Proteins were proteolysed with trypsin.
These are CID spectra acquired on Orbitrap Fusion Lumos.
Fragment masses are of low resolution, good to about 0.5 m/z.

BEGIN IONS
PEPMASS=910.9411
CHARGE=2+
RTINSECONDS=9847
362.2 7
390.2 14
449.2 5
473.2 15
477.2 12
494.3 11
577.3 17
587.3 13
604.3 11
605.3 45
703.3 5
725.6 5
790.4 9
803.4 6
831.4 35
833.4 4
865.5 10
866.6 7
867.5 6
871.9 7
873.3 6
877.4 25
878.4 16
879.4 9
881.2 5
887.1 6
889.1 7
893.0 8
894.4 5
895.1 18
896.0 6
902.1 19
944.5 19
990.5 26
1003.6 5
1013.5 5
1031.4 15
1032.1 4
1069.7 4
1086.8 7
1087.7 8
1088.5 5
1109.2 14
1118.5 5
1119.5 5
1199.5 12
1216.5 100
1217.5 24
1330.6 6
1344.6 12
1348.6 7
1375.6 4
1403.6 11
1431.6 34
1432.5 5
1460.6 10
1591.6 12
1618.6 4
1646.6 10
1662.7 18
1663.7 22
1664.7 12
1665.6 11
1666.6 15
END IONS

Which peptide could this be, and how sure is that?
1) [TMT6plex]-C[Carbamidomethyl]SQPEISWWGWR | very strong

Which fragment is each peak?
604.3 (y4+) | 790.4 (y5+) | 877.4 (y6+) | 990.5 (y7+) | 1119.5 (y8+) | 1216.5 (y9+) | 1344.6 (y10+) | 1431.6 (y11+) | 390.2 (b1+) | 477.2 (b2+) | 605.3 (b3+) | 831.4 (b5+) | 944.5 (b6+) | 1031.4 (b7+) | 1403.6 (b9+) | 1460.6 (b10+) | 1646.6 (b11+) | 1013.5 (b7-H2O+) | 362.2 (a1+) | 449.2 (a2+) | 577.3 (a3+) | 803.4 (a5+) | 1375.6 (a9+) | 1618.6 (a11+) | 587.3 (b3-H2O+ or y4-NH3+) | 1199.5 (b8-H2O+ or y9-NH3+) | 902.1 (parent-H2O++) | 878.4 (y6+ M+1) | 1432.5 (y11+ M+1)

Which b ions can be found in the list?
b1, b2, b3, b5, b6, b7, b9, b10 and b11.